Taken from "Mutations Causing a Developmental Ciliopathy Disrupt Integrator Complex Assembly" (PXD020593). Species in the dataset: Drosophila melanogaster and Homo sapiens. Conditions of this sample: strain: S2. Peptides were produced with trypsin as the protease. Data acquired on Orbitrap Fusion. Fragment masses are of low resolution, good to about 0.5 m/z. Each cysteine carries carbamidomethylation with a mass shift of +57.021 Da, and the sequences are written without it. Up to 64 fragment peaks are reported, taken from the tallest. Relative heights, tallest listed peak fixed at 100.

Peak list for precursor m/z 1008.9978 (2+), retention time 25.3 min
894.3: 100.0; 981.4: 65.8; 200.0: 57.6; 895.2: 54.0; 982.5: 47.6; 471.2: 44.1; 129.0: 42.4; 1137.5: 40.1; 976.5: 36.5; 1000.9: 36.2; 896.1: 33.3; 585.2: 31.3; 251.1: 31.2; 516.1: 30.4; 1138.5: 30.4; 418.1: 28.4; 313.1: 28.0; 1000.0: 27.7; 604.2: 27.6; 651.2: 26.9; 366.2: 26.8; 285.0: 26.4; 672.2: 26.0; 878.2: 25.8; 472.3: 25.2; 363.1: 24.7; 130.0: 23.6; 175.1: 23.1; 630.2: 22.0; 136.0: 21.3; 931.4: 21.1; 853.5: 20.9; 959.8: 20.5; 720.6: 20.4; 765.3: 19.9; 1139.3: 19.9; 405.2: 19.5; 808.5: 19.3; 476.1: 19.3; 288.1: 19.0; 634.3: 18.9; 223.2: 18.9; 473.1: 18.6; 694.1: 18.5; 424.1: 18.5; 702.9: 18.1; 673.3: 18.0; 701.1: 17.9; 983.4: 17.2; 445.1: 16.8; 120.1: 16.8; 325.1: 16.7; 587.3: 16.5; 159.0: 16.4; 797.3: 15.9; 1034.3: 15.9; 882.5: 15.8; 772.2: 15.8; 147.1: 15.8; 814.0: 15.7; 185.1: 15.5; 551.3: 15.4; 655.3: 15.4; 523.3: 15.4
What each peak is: b9 976.5, precursor-NH3++ 1000.9, b2 251.1, y3 418.1, precursor-H2O++ 1000.0, b6 651.2, b3 366.2, y1 175.1, y5 630.2, b7 765.3, a2 223.2, W immonium 159.0
Potential peptides:
- HLDVADNPNLGQLPDGWR, probability 0.90
PTMs: none
Mass error: -0.1 ppm
Cleavages seen: 8 of 17
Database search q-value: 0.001
Precursor neutral mass: 2015.981 Da
Residues whose order the peaks leave open: H1-L2, V4-D6, P8-N9, L10-L13, P14-D15, G16-W17